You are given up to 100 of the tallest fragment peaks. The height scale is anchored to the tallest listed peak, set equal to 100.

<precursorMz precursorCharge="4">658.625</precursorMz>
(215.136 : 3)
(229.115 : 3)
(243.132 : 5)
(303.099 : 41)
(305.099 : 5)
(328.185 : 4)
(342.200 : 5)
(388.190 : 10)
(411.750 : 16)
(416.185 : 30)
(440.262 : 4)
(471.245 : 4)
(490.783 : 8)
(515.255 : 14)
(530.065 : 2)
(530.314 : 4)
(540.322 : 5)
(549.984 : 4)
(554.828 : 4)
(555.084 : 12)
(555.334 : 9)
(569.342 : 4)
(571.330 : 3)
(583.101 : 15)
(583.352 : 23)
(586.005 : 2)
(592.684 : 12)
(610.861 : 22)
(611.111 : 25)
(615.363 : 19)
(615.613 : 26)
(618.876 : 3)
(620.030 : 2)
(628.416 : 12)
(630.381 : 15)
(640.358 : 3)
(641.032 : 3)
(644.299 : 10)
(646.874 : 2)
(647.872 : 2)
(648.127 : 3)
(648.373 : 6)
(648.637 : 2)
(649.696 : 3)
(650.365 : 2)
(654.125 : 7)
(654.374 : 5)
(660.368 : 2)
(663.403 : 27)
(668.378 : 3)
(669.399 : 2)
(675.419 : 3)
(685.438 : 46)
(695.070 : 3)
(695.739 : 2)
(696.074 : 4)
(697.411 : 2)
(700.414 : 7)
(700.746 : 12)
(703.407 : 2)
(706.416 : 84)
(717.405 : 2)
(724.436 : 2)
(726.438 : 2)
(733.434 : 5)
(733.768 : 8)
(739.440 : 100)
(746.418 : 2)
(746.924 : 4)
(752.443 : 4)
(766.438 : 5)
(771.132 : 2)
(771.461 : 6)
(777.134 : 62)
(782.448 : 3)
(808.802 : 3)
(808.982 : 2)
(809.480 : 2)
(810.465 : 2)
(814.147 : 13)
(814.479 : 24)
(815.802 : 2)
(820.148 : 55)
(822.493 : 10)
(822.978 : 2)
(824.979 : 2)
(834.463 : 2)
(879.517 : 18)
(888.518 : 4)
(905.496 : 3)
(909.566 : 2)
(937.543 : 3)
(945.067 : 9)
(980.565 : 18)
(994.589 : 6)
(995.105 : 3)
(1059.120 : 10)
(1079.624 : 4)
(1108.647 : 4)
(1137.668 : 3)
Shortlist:
1. [Acetyl]-MELVEVLKRGVQQVTGHGGLRGLL (high)
Mods: acetylation on the N-terminus; Chemical formula: C115H199N35O33S; Calculated mass: 2630.4690 Da; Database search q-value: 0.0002; From protein: NADH dehydrogenase [ubiquinone] 1 alpha subcomplex subunit 12 (Ndufa12, Q7TMF3); Residues: 1-24; Residues the ladder does not order: G10-V11, G19-L24
Ions assigned: 303.099 b2+, 328.185 internal VEV, 342.200 internal ELV, 388.190 a3+, 411.750 y8++, 416.185 b3+, 440.262 y9++, 471.245 internal ELVE, 490.783 y10++, 515.255 b4+, 540.322 y11++, 549.984 y16+++, 554.828 y21++++, 583.101 y22++++, 583.352 y22++++ iso1, 592.684 y17+++, 615.363 y23++++, 615.613 y23++++ iso1, 628.416 y6+, 630.381 y18+++, 640.358 b11-NH3++, 644.299 b5+, 649.696 b17+++, 654.125 prec-H2O++++, 654.374 prec-NH3++++, 663.403 y19+++, 668.378 y13++, 685.438 y7+, 706.416 y20+++, 739.440 y21+++, 746.418 y15++, 777.134 y22+++, 820.148 y23+++, 822.493 y8+, 879.517 y9+, 888.518 y17++, 905.496 b16++, 945.067 y18++, 980.565 y10+, 994.589 y19++, 1059.120 y20++, 1079.624 y11+, 1108.647 y21++

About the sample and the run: The sample is from Mus musculus. The spectra come from peptides that were not subjected to protease digestion. The mass spectrometer used for acquisition was timsTOF HT.